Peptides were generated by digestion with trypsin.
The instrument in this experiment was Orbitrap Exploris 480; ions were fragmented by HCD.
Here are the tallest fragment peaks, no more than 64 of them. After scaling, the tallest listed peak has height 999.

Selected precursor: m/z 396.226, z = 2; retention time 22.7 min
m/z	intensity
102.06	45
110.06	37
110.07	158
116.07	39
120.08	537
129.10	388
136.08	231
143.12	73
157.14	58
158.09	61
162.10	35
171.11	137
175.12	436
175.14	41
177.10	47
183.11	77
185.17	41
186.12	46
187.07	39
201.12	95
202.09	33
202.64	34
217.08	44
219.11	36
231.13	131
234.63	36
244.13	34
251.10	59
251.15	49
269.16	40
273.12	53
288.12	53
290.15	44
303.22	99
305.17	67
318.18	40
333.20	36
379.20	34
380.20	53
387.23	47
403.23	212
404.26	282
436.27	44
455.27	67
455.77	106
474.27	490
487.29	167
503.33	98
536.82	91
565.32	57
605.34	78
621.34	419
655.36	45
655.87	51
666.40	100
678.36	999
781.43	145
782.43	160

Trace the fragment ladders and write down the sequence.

Since the precursor at m/z 396.226 has charge 2+, its neutral mass is 790.437 Da.

y series from the C-terminal end, starting value H2O + H+ (19.018):
y1 175.12: +156.10 = R
y2 290.15: +115.03 = D
y3 403.23: +113.08 = L/I
y4 474.27: +71.04 = A
y5 621.34: +147.07 = F
y6 678.36: +57.02 = G
Remaining mass between the last y ion and MH+: 113.08 = L/I

In the b series, reading runs from the N-terminus and begins at a proton (1.007):
b2 171.11: +170.10 = maybe A + V, or G + L/I; order not shown
b3 318.18: +147.07 = F

Peptide match LGFALDR; calc. mass 790.434 Da. The ladders do not distinguish L from I.

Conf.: 99%
Assigned peaks: 678.36 = y6, 120.08 = Imm-F, 474.27 = y4, 175.12 = y1, 621.34 = y5, 403.23 = y3, 171.11 = b2, 143.12 = a2, 158.09 = y1-NH3, 273.12 = y2-NH3, 290.15 = y2, 318.18 = b3, 219.11 = int. FA
Probable second peptide in the scan: GKHIEVTDALKDYVTKR, charge 5, m/z 395.42; its peaks: 186.12 = b2, 303.22 = y2, 404.26 = y3, 436.27 = b4, 503.33 = y4, 666.40 = y5, 781.43 = y6